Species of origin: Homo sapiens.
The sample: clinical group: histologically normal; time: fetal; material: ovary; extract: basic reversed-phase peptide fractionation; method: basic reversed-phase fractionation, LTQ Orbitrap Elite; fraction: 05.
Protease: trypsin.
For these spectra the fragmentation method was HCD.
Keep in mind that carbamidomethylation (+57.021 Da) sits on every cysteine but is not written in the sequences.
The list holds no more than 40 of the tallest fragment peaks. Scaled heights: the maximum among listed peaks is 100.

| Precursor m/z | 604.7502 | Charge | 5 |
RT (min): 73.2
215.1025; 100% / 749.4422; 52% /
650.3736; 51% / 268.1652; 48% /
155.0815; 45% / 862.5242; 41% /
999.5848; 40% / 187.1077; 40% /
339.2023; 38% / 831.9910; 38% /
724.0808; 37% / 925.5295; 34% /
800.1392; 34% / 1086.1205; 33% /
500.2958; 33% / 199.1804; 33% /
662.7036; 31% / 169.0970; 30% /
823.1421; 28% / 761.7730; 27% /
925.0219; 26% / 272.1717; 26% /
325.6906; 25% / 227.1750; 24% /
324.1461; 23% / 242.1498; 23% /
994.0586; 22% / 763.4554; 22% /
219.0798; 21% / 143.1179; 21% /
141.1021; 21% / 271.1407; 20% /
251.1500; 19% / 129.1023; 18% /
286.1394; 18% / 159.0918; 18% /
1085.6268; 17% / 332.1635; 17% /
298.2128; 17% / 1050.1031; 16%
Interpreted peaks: internal-AP-CO 141.1021, internal-PG 155.0815, W immonium 159.0918, internal-AP 169.0970, a2 187.1077, internal-LL-CO 199.1804, b2 215.1025, internal-LL 227.1750, internal-QI 242.1498, internal-LH 251.1500, internal-PGL 268.1652, y2 272.1717, b3 286.1394, internal-LAL 298.2128, internal-HW 324.1461, y5++ 325.6906, internal-QIP 339.2023, y8++ 500.2958, y5 650.3736, y15+++ 662.7036, y17+++ 724.0808, y6 749.4422, y18+++ 761.7730, y12++ 763.4554, y20+++ 823.1421, y13++ 831.9910, y7 862.5242, y14++ 925.0219, y14++ isotope 925.5295, y8 999.5848, y16++ 1050.1031, y17++ 1085.6268, y17++ isotope 1086.1205
Likeliest peptide: VDAPGLALLALHWHWVLKHLVHQIPR
How sure: 99%
Chemical formula: C145H223N41O30
Monoisotopic mass: 3018.7185 Da
Mass error: -1.3 ppm
Share of listed intensity explained: 88%
From protein: Midasin (MDN1, Q9NU22)
Protein's organism: Homo sapiens
Measured neutral mass: 3018.715 Da
Order taken from the database: V1-D2, P4-L6, A7-L8, W15-K18, H22-I24, P25-R26